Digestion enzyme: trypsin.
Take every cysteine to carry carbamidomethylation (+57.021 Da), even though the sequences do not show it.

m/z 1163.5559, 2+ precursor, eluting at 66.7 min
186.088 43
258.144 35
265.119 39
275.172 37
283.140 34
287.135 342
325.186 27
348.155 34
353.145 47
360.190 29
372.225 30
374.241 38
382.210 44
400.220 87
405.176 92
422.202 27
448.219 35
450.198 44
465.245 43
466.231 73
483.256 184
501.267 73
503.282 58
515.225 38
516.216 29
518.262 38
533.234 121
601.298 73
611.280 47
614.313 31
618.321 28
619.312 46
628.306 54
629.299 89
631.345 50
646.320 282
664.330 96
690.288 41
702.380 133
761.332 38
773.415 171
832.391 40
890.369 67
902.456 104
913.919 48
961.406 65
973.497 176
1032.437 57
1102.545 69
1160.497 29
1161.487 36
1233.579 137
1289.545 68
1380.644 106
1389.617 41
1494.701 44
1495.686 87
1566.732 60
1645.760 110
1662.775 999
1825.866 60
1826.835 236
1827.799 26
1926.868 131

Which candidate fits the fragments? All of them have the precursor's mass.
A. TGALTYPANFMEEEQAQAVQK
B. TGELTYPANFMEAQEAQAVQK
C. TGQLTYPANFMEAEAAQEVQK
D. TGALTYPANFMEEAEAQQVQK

C, sequence TGQLTYPANFMEAEAAQEVQK. Compare the matched b and y ions: 2 for A, 3 for B, 19 for C and 2 for D.

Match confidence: 99%
Fragment matches: 186.088: internal-GQ, 258.144: y2-NH3, 265.119: internal-TY, 275.172: y2, 283.140: internal-PAN, 287.135: b3, 372.225: a4, 374.241: y3, 382.210: b4-H2O, 400.220: b4, 483.256: b5-H2O, 501.267: b5, 503.282: y4, 614.313: y5-NH3, 631.345: y5, 646.320: b6-H2O, 664.330: b6, 690.288: internal-PANFME, 702.380: y6, 773.415: y7, 902.456: y8, 973.497: y9, 1102.545: y10, 1233.579: y11, 1380.644: y12, 1494.701: y13, 1645.760: y15-NH3, 1662.775: y15, 1825.866: y16, 1926.868: y17